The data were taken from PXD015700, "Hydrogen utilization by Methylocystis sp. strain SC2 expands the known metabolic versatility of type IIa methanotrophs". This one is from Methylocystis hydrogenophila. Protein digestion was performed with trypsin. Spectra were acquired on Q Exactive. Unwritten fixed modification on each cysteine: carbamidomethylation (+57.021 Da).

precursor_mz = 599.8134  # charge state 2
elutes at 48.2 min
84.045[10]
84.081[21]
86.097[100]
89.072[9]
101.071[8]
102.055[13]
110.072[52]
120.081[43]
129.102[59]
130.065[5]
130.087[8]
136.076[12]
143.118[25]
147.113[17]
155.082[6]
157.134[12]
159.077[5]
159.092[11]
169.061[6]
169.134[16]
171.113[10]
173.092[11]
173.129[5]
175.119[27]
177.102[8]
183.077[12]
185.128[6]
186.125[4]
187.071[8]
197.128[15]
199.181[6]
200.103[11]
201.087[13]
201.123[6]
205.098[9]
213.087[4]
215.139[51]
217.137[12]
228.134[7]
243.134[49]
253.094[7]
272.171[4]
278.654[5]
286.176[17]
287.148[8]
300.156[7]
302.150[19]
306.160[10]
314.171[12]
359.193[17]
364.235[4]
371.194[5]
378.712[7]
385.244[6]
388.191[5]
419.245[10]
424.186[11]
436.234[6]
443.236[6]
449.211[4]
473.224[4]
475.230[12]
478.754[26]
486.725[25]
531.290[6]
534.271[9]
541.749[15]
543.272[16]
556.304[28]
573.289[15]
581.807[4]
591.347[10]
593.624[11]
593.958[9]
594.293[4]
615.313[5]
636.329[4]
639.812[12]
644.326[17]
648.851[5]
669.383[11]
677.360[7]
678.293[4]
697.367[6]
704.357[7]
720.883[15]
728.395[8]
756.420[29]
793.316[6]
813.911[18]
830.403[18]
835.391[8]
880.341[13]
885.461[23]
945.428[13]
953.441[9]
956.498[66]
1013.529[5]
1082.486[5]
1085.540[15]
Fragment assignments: y1 at 175.12 | y2 at 306.16 | y3 at 419.25 | y4 at 556.30 | y5 at 669.38 | y6 at 756.42 | y6^2+ at 378.71 | y7 at 885.46 | y7^2+ at 443.24 | y8 at 956.50 | y8^2+ at 478.75 | y9 at 1085.54 | y9^2+ at 543.27 | b2 at 243.13 | b3 at 314.17 | y9-18^2+ at 534.27 | a2 at 215.14 | a3 at 286.18 | int EA-28 at 173.09 | int SI-28 at 173.13 | int EA-18 at 183.08 | int EA at 201.09 | int SI at 201.12 | int IHI at 364.24 | imm(E-18) at 84.05 | imm(L/I) at 86.10 | imm(E) at 102.06 | imm(H) at 110.07
What it could be:
1) LEAESIHIMR 99%
PTMs: none; Calculated mass: 1197.6176 Da; Matched intensity: 46%; Bonds covered: 9 of 9; Order taken from the database: none